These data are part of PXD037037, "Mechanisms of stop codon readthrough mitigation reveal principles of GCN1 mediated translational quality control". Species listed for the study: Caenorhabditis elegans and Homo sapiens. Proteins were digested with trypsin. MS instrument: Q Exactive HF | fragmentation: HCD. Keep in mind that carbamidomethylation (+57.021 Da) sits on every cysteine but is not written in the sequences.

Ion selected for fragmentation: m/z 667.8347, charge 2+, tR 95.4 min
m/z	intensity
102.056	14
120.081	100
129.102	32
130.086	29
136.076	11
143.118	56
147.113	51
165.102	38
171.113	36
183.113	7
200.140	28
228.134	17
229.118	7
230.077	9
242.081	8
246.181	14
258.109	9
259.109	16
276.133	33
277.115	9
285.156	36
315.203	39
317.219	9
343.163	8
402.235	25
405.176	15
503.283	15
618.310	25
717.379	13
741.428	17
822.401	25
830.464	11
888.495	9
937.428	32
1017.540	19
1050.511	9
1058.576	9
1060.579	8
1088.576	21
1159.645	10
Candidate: GLNLDGSFESPAK, probability 0.98
Chemical formula: C58H91N15O21
Calculated monoisotopic mass: 1333.6514 Da
Mass error: +2.6 ppm
Intensity explained: 62%
Cleavages seen: 7 of 12
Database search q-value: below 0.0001
Protein match: Sodium- and chloride-dependent betaine transporter (snf-3, G5EBN9)
Position in protein: 570-582
Organism: Caenorhabditis elegans
Residues the ladder does not order: G1-L2, G6-E9, P11-A12
Marked peaks: 102.056 is E immonium, 120.081 is F immonium, 129.102 is y1-H2O+, 130.086 is y1-NH3+, 143.118 is a2+, 147.113 is y1+, 171.113 is b2+, 200.140 is y2-H2O+, 228.134 is int LN, 229.118 is int LD, 285.156 is b3+, 315.203 is y3+, 343.163 is int NLD, 402.235 is y4+, 822.401 is y8+, 937.428 is y9+, 1050.511 is y10+
Another precursor seems to contribute: ARLGLTEFEAVK (2+, m/z 667.38): 246.181 is y2+, 317.219 is y3+, 741.428 is b7+, 888.495 is b8+, 1017.540 is b9+, 1088.576 is b10+